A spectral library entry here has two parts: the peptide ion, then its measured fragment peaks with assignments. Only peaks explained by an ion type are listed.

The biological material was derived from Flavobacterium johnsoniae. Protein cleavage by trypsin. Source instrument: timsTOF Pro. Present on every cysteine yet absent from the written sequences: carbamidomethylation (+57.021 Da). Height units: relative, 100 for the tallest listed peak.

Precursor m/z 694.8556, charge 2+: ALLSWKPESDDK
690.29;100 [y6] 602.80;82 [y10^2+] 1091.51;43 [y9] 1004.48;22 [y8] 546.26;22 [y9^2+]
659.84;21 [y11^2+ isotope] 685.85;20 [p-H2O^2+] 553.32;18 [b5-H2O] 818.37;18 [y7] 1204.58;16 [y10]
659.34;15 [y11^2+] 1127.56;14 [b10] 672.28;6 [y6-H2O]
Probability: 0.99